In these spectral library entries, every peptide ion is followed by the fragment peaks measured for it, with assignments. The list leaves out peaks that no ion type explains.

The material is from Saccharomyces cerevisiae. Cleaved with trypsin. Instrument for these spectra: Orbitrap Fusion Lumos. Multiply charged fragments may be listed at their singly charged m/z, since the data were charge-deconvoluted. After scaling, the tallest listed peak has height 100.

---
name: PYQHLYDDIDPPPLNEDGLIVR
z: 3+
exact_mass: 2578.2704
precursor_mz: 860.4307
msms:
  183.149: 3  # int. PL-CO
  185.092: 3  # int. DP-CO
  195.113: 2  # int. PP
  211.144: 2  # int. PL
  213.087: 3  # int. DP
  229.118: 2  # int. DI
  233.129: 2  # a2+
  251.150: 2  # int. HL
  389.182: 3  # b3+
  459.214: 2  # b7++
  498.247: 2  # a4+
  526.242: 7  # b4+
  557.378: 14  # y5+
  611.331: 3  # a5+
  621.776: 1  # b10-H2O++
  639.326: 11  # b5+
  672.404: 4  # y6+
  774.394: 2  # a6+
  801.448: 4  # y7+
  802.390: 7  # b6+
  915.490: 14  # y8+
  917.418: 5  # b7+
  1014.440: 1  # b8-H2O+
  1028.575: 8  # y9+
  1032.444: 25  # b8+
  1108.609: 1  # y10-NH3+
  1117.529: 5  # a9+
  1125.627: 63  # y10+
  1145.526: 8  # b9+
  1205.655: 1  # y11-NH3+
  1222.680: 100  # y11+
  1242.544: 9  # b10-H2O+
  1260.554: 56  # b10+
  1302.709: 1  # y12-NH3+
  1319.734: 81  # y12+
  1357.610: 3  # b11+
  1454.659: 4  # b12+
Chance of being right: 0.99